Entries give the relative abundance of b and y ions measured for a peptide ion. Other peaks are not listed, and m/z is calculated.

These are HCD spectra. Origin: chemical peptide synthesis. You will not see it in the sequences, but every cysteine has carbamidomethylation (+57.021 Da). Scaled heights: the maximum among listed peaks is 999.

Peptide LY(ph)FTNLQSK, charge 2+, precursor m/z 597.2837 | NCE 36
147.1128 150 y1
234.1448 350 y2
357.1210 999 b2
362.2034 270 y3
475.2875 220 y4
504.1894 170 b3
589.3304 220 y5
605.2371 80 b4
690.3781 350 y6
719.2800 200 b5
832.3641 70 b6
837.4465 519 y7
1080.4762 310 y8

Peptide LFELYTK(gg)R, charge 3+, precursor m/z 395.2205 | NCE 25
175.1190 140 y1
259.6559 60 y3^2
261.1598 450 b2
341.1876 220 y4^2
390.2024 519 b3
397.7296 130 y5^2
417.2568 380 y2
462.2509 50 y6^2
503.2864 120 b4
518.3045 999 y3
535.7851 250 y7^2
666.3497 20 b5
681.3679 939 y4
794.4519 509 y5
923.4945 70 y6

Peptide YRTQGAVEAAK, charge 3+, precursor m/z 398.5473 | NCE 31
147.1128 999 y1
218.1499 430 y2
259.1526 120 y5^2
275.1426 50 b4^2
289.1870 639 y3
303.6534 80 b5^2
320.1717 200 b2
339.1719 30 b6^2
418.2296 949 y4
421.2194 120 b3
515.7856 70 y10^2
517.2980 759 y5
549.2780 120 b4
588.3351 140 y6
606.2994 739 b5
645.3566 280 y7
677.3365 539 b6
776.4050 80 b7

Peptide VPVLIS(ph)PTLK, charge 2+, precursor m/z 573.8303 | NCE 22
147.1128 60 y1
197.1284 180 b2
260.1969 20 y2
296.1969 100 b3
409.2809 100 b4
458.2973 90 y4
475.7697 40 y8^2
522.3650 60 b5
524.2961 999 y9^2
625.2957 90 y5
738.3798 140 y6
851.4638 210 y7
887.4638 20 b8
950.5322 240 y8
1047.5850 50 y9

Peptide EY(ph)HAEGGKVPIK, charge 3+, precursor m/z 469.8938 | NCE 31
147.1128 999 y1
179.1284 20 y3^2
260.1969 120 y2
292.7101 20 y5^2
321.2209 60 y6^2
349.7316 340 y7^2
355.6127 10 b5^2
357.2496 719 y3
373.0795 20 b2
414.2529 40 y8^2
449.7715 80 y9^2
456.3181 300 y4
476.6817 80 b8^2
510.1384 170 b3
518.3009 190 y10^2
526.2159 120 b9^2
574.7422 190 b10^2
581.1755 140 b4
584.4130 20 y5
631.2843 100 b11^2
639.8157 100 y11^2
641.4344 70 y6
698.4559 180 y7
710.2181 120 b5
767.2396 50 b6
824.2610 140 b7
827.4985 20 y8
952.3560 100 b8
1051.4244 20 b9

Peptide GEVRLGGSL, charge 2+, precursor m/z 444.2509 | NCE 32
132.1019 889 y1
187.0713 360 b2
219.1339 360 y2
276.1554 30 y3
286.1397 50 b3
333.1768 20 y4
442.2408 310 b4
446.2609 20 y5
555.3250 100 b5
602.3621 480 y6
612.3464 190 b6
669.3679 609 b7
701.4304 999 y7
756.3999 769 b8

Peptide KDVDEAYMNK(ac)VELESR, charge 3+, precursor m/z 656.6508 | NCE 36
175.1190 110 y1
244.1292 70 b2
262.1510 400 y2
343.1976 80 b3
391.1936 150 y3
458.2245 90 b4
504.2776 330 y4
587.2672 80 b5
618.7819 120 b10^2
633.3203 999 y5
658.3043 200 b6
732.3887 669 y6
821.3676 250 b7
902.4942 160 y7
952.4081 140 b8
1016.5371 170 y8
1066.4509 110 b9
1147.5776 40 y9
1236.5565 30 b10